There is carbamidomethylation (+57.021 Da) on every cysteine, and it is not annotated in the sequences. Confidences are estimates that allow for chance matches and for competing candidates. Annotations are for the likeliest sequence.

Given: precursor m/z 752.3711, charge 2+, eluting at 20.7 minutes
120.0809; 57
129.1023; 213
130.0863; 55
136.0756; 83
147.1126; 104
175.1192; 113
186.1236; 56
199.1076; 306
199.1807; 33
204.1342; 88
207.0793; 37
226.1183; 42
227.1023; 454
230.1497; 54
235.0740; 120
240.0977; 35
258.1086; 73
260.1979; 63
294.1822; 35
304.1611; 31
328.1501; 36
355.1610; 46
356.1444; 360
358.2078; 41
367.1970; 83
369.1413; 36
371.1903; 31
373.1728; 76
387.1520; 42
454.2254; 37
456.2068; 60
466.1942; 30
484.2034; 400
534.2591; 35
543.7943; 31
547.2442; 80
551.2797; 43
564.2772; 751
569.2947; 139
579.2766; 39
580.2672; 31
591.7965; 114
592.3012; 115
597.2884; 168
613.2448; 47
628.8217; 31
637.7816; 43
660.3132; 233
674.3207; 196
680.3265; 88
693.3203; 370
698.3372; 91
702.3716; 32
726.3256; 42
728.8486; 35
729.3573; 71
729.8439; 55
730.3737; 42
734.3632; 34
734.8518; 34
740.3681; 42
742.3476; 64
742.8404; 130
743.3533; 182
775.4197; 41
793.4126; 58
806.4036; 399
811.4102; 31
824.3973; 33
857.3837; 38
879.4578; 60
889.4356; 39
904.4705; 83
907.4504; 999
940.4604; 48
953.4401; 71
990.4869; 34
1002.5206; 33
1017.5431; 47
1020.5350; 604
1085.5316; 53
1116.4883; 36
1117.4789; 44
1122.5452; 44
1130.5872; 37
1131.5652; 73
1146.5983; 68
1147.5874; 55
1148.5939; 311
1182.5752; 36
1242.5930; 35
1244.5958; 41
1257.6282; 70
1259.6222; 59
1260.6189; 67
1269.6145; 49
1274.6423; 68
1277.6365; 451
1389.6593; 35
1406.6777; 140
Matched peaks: 136.08 [imm Y]; 175.12 [y1]; 199.11 [a2]; 227.10 [b2]; 240.10 [EQ-H2O internal]; 258.11 [EQ internal]; 304.16 [y2]; 328.15 [a3]; 356.14 [b3]; 369.14 [Q[+0.9840]EQ-H2O internal]; 371.19 [EQL internal]; 387.15 [Q[+0.9840]EQ internal]; 454.23 [y7 2+]; 456.21 [a4]; 466.19 [b4-H2O]; 484.20 [b4]; 564.28 [y4]; 569.29 [a5]; 579.28 [b5-H2O]; 597.29 [b5]; 680.33 [b6-H2O]; 693.32 [y5]; 698.34 [b6]; 793.41 [b7-H2O]; 806.40 [y6]; 889.44 [y7-H2O]; 907.45 [y7]; 940.46 [b8]; 1002.52 [y8-H2O]; 1020.54 [y8]; 1130.59 [y9-H2O]; 1131.57 [y9-NH3]; 1148.59 [y9]; 1182.58 [b10-H2O]; 1259.62 [y10-H2O]; 1260.62 [y10-NH3]; 1277.64 [y10]; 1389.66 [y11-NH3]; 1406.68 [y11]
Likeliest peptide: PQ[+0.9840]EQLTLEPYER (prob. 0.99)
PTMs: deamidation on Q2
Formula: C66H102N16O24
Theoretical neutral mass: 1502.7253 Da
Precursor error: +1.6 ppm
Share of listed intensity explained: 64%
Backbone bonds with an ion: 10 of 11
Neutral mass: 1502.728 Da
Order taken from the database: P9-Y10

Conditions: The material is from Homo sapiens. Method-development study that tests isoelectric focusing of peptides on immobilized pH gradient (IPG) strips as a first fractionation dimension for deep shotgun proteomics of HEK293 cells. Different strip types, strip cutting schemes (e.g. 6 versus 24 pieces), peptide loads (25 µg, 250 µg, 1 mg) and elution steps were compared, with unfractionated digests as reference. Sample details: run type: fraction series; strain: HEK293; material: cells; fraction: 07. The enzyme used for digestion was trypsin. Which fragmentation method? HCD.